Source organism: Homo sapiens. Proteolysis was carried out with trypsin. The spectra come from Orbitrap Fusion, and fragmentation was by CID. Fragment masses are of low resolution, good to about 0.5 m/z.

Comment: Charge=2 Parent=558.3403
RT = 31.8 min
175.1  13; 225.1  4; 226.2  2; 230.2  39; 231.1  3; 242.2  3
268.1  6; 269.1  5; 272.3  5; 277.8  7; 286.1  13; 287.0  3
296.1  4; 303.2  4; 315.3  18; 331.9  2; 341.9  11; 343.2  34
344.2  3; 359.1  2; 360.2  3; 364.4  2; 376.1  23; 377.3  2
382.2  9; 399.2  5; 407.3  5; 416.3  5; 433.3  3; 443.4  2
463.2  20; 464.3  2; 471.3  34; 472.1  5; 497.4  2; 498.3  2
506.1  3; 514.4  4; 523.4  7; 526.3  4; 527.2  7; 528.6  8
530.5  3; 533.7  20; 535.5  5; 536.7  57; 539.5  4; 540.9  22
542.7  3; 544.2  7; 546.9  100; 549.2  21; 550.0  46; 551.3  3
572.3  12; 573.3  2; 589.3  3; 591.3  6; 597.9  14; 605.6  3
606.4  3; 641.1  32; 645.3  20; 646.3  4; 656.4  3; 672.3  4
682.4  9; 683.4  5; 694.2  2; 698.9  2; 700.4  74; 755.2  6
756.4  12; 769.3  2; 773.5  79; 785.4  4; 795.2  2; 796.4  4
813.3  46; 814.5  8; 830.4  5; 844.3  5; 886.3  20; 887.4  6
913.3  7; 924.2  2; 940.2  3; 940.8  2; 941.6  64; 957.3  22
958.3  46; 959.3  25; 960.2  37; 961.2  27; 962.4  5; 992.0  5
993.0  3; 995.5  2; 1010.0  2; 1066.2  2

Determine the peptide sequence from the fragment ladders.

Precursor at m/z 558.3403 and 2+, hence neutral mass 1114.666 Da.

y fragments, read from the C-terminus, starting with one water and one proton (19.018):
y1 175.1: +156.1 = R
y2 303.2: +128.1 = Q
y3 416.3: +113.1 = L/I
y5 645.3: +229.0 = a gap, perhaps D + N, or Q + T
y6 773.5: +128.2 = Q
From the final y ion to the full peptide (MH+): 342.2 = L/I with the terminal +229.16

b series, read from the N-terminus, starting from a proton (1.007):
b1 343.2: +342.2 = L/I with the terminal +229.16
b2 471.3: +128.1 = Q
b3 572.3: +101.0 = T
b4 700.4: +128.1 = Q
b5 813.3: +112.9 = L/I
b6 941.6: +128.3 = Q
MH+ less water exceeds the last b ion by 156.1, corresponding to R

The match is (tmt)-IQTQLQR (calculated mass 1114.666 Da). The masses do not tell L from I, so that choice is not read from the ladders.

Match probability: 0.99
Peak identities: 175.1 y1, 286.1 y2-NH3, 303.2 y2, 315.3 a1, 343.2 b1, 399.2 y3-NH3, 416.3 y3, 471.3 b2, 472.1 b2 isotope, 549.2 prec-H2O++, 572.3 b3, 573.3 b3 isotope, 645.3 y5, 646.3 y5 isotope, 682.4 b4-H2O, 700.4 b4, 756.4 y6-NH3, 773.5 y6, 796.4 b5-NH3, 813.3 b5, 814.5 b5 isotope, 941.6 b6